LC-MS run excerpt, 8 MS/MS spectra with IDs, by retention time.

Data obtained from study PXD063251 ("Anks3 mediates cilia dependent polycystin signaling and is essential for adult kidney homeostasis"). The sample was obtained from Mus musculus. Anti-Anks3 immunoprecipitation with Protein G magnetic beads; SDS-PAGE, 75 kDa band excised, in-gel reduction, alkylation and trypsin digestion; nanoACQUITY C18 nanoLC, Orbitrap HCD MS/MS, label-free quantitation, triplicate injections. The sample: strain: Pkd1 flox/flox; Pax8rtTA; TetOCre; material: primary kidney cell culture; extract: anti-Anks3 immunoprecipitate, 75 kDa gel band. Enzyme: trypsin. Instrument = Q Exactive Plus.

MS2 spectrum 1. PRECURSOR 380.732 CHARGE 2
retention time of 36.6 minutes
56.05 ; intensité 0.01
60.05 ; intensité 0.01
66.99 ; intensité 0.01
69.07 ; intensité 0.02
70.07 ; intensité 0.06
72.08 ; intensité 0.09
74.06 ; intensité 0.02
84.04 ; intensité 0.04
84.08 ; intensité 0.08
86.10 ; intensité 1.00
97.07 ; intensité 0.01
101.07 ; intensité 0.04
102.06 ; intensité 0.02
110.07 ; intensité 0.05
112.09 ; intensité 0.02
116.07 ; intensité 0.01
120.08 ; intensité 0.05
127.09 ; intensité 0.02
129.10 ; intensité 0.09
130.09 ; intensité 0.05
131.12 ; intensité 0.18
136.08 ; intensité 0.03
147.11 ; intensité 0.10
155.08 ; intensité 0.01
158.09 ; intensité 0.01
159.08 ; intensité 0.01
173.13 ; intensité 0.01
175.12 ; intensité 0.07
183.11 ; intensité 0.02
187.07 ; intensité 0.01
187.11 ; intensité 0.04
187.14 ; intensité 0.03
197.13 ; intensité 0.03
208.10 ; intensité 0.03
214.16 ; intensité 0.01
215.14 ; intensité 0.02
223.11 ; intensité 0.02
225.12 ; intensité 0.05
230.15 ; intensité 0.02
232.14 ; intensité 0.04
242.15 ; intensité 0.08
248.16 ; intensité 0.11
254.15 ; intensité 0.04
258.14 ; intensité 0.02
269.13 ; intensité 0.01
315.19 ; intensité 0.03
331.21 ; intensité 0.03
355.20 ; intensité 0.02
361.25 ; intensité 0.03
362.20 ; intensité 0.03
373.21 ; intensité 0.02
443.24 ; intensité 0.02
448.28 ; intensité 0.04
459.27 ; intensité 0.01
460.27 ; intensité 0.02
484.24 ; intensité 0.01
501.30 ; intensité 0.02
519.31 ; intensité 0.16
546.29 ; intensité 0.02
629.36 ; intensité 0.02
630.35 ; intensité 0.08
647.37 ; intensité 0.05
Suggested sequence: LQASLTK
Reliability: almost certain
Alternatives: n/a
Fragment annotation:
60.05	imm S
74.06	imm T
84.04	imm Q-17
84.08	imm K-17
86.10	imm L/I
101.07	imm Q
129.10	y1-18
130.09	y1-17
147.11	y1
159.08	internal-AS
187.14	internal-LT-28
197.13	internal-LT-18
214.16	a2
215.14	internal-LT
225.12	b2-17
230.15	y2-18
242.15	b2
248.16	y2
315.19	y6-18^2
361.25	y3
373.21	internal-ASLT
448.28	y4
501.30	y5-18
519.31	y5
629.36	y6-18
630.35	y6-17
647.37	y6

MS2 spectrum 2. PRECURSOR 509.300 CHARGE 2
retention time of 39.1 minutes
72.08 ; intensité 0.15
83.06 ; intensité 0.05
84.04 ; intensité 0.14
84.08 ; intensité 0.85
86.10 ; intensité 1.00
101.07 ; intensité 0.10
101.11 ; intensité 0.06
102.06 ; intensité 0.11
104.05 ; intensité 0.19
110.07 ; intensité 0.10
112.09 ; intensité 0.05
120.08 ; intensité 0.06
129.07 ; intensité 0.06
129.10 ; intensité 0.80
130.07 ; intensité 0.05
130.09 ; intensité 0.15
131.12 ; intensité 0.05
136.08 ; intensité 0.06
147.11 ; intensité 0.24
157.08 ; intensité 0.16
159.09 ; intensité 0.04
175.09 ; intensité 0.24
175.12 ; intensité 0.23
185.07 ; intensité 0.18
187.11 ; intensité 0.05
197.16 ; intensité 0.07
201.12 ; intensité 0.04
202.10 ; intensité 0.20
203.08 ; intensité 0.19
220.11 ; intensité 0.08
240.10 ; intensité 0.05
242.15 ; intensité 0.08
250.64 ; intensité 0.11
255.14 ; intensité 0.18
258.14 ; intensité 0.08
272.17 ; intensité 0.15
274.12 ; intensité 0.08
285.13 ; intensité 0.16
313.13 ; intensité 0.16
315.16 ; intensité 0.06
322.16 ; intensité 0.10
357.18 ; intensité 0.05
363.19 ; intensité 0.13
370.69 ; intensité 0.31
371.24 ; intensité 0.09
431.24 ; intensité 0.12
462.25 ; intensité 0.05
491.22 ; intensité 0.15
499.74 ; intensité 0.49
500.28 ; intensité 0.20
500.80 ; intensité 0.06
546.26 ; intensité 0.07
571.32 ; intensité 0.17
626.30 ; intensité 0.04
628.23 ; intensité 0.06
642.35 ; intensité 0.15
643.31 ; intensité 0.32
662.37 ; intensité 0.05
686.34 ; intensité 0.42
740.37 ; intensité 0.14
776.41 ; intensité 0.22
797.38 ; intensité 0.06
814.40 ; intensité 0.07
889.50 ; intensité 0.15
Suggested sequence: KLNSLVSEK
Reliability: almost certain
Alternatives: n/a
Fragment annotation:
72.08	imm V
84.04	imm E-18
84.08	imm K-17
86.10	imm L/I
101.11	a1
102.06	imm E
129.10	y1-18
130.09	y1-17
147.11	y1
258.14	y2-18
315.16	internal-LNS
363.19	y3
462.25	y4
662.37	y6
776.41	y7
889.50	y8

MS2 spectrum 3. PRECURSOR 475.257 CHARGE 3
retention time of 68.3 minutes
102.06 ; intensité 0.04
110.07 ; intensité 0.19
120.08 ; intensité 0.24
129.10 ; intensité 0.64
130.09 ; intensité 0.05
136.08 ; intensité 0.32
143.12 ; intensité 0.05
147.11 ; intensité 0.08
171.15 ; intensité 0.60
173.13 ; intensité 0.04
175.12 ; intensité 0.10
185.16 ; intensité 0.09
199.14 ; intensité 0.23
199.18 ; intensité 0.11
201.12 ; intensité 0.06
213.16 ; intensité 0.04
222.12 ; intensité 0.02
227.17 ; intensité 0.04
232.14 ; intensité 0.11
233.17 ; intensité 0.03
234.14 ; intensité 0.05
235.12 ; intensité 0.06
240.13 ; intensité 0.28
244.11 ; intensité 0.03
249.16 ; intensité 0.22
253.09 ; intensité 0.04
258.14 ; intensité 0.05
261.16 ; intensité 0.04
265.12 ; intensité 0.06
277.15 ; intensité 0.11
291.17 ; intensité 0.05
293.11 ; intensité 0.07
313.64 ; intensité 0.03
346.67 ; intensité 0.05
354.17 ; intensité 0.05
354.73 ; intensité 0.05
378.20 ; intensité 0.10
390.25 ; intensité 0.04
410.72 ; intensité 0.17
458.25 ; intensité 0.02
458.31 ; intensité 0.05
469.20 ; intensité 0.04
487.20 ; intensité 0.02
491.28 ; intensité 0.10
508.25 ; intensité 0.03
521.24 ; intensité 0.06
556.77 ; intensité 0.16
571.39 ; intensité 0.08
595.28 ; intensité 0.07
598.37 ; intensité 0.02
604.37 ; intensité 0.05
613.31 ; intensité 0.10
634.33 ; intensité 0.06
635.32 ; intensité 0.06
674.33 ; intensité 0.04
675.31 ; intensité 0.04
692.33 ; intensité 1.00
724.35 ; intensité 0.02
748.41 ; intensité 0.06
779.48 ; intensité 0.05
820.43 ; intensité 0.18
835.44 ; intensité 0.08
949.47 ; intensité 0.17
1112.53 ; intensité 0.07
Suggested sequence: VVIYEKPSFEGR
Reliability: almost certain
Alternatives: n/a
Fragment annotation:
102.06	imm E
120.08	imm F
136.08	imm Y
171.15	a2
175.12	y1
185.16	internal-VI-28
199.14	b2
213.16	internal-VI
232.14	y2
240.13	internal-EK-18
249.16	internal-IY-28
258.14	internal-EK
265.12	internal-YE-28
277.15	internal-IY
293.11	internal-YE
346.67	y6^2
410.72	y7^2
508.25	y4
556.77	y9^2
595.28	y5
613.31	y10^2
674.33	y6-18
675.31	y6-17
692.33	y6
820.43	y7
949.47	y8
1112.53	y9

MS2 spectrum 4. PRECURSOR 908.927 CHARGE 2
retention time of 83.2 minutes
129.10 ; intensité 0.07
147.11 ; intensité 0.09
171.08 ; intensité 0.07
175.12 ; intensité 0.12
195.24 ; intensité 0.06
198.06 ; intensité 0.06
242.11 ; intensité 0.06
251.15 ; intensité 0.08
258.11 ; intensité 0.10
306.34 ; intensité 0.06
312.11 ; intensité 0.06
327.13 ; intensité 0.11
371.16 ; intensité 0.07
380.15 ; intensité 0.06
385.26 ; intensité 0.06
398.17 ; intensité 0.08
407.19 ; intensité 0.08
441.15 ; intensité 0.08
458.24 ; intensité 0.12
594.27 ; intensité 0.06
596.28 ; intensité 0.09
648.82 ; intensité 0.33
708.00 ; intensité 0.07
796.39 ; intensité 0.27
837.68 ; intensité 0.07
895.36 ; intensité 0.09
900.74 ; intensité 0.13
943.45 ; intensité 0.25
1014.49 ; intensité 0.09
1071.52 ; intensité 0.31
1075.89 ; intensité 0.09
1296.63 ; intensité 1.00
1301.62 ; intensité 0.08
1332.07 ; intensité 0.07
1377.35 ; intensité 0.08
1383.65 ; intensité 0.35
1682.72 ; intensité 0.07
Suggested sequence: SSTSASPQGAFSLSGYNR
Reliability: highly likely
Alternatives: n/a
Fragment annotation:
175.12	y1
258.11	b3-18
596.28	y5
648.82	y12^2
796.39	y7
943.45	y8
1014.49	y9
1071.52	y10
1296.63	y12
1383.65	y13

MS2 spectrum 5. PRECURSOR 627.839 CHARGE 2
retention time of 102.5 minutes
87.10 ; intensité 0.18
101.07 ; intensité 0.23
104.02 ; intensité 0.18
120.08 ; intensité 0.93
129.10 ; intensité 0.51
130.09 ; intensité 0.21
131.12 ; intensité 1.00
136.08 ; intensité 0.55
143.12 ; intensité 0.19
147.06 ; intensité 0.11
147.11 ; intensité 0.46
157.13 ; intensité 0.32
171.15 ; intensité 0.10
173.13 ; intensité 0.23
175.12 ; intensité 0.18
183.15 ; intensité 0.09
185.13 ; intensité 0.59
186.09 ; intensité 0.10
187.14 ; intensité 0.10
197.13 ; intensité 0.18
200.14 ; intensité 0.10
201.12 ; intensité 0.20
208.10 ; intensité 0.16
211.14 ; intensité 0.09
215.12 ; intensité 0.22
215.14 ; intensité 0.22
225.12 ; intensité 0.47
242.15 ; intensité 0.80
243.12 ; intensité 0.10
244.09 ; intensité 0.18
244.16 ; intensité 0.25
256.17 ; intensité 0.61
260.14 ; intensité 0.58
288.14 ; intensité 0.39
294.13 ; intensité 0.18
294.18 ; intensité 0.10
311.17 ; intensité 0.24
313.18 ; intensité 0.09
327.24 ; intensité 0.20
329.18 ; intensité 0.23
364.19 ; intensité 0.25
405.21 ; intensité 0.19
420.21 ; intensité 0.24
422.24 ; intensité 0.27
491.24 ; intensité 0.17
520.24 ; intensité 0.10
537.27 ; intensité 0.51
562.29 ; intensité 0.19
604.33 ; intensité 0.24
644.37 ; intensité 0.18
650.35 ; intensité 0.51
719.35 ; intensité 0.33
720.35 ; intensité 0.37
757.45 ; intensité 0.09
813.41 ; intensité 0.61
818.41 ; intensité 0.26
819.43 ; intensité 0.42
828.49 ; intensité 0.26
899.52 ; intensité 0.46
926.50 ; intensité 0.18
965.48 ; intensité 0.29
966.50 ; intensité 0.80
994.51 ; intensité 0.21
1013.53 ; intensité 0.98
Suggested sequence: LQSLYIDQFK
Reliability: almost certain
Alternatives: n/a
Fragment annotation:
101.07	imm Q
120.08	imm F
129.10	y1-18
130.09	y1-17
136.08	imm Y
147.11	y1
225.12	b2-17
242.15	b2
294.18	y2
311.17	b3-18
329.18	b3
364.19	internal-SLY
405.21	y3-17
422.24	y3
520.24	y4-17
537.27	y4
562.29	y9-18^2
650.35	y5
813.41	y6
926.50	y7
1013.53	y8

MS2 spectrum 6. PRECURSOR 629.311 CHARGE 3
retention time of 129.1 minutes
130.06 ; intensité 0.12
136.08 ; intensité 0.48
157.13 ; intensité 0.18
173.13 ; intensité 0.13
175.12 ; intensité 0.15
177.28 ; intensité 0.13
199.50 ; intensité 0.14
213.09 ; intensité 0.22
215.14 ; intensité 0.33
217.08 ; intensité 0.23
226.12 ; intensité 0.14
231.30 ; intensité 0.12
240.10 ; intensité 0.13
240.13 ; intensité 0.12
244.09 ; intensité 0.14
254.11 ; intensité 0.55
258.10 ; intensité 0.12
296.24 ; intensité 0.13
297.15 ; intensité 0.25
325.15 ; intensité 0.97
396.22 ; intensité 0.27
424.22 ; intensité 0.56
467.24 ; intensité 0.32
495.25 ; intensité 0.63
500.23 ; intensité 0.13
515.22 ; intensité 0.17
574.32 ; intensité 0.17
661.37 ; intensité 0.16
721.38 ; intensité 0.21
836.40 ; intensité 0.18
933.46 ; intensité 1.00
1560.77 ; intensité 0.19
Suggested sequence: [Gln->pyro-Glu]-QAAAVALTDEPDFDGAALK
Reliability: highly likely
Alternatives: n/a
Fragment annotation:
213.09	internal-PD
215.14	internal-LT
217.08	internal-TD
226.12	a3
244.09	internal-DGA
254.11	b3
297.15	a4
325.15	b4
396.22	a5
424.22	b5
467.24	y9^2
495.25	b6
574.32	y6
721.38	y7
933.46	y9

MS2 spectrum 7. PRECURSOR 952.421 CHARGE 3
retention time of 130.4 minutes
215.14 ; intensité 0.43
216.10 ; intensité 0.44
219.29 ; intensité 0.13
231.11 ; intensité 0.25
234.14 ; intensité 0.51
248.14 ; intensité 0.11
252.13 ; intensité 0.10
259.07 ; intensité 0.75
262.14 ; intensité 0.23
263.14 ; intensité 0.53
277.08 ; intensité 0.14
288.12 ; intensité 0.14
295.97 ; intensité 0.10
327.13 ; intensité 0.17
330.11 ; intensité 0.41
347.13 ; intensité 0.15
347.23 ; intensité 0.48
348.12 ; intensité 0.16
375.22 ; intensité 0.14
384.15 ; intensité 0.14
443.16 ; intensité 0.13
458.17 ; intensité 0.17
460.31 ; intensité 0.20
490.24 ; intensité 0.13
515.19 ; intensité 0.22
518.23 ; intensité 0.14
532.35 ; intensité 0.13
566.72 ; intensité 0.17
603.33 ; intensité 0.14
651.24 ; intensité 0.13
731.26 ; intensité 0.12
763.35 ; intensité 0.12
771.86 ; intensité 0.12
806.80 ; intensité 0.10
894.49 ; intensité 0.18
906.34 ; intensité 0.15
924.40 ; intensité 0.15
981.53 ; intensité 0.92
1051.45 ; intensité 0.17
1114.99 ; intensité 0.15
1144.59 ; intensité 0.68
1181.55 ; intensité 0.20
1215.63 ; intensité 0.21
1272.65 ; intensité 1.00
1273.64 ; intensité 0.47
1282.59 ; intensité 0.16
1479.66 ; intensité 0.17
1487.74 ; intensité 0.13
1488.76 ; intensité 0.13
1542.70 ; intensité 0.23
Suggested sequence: EM[Oxidation]AQGSESSGTSAESQGAYSDFTALLSK
Reliability: highly likely
Alternatives: n/a
Fragment annotation:
216.10	internal-SQ
234.14	y2
259.07	b2-18
277.08	b2
288.12	internal-SAE
330.11	b3-18
347.23	y3
348.12	b3
458.17	b4-18
460.31	y4
515.19	b5-18
731.26	b7-18
894.49	y8
981.53	y9
1144.59	y10
1181.55	y24-18^2
1215.63	y11
1272.65	y12
1487.74	y14

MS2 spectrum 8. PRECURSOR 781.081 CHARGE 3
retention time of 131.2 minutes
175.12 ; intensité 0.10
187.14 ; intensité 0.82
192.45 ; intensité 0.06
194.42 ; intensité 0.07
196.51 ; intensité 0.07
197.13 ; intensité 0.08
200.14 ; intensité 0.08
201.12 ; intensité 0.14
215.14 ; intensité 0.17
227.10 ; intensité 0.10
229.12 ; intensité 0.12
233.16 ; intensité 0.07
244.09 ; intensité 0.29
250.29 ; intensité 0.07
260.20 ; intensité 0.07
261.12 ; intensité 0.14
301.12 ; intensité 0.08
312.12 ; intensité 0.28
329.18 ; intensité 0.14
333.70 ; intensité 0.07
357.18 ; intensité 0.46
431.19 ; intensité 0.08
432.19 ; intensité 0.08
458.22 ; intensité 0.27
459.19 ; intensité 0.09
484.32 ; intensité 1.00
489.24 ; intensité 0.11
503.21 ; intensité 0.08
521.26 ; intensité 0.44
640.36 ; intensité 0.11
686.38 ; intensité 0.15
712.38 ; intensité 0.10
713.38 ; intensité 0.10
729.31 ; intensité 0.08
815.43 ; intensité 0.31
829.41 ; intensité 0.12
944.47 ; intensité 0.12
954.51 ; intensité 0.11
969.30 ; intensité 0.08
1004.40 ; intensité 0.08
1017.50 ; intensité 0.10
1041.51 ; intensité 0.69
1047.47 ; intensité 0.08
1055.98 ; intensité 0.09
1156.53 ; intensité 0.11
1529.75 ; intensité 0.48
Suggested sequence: TINEILKPYIDPEESDPVIR
Reliability: almost certain
Alternatives: n/a
Fragment annotation:
175.12	y1
187.14	a2
197.13	b2-18
201.12	internal-ID-28
215.14	b2
227.10	internal-PE
229.12	internal-ID
244.09	internal-NE
261.12	internal-PY
329.18	b3
357.18	internal-INE
458.22	b4
484.32	y4
489.24	internal-PYID
521.26	y9^2
686.38	y6
815.43	y7
829.41	y14^2
944.47	y8
1041.51	y9
1156.53	y10
1529.75	y13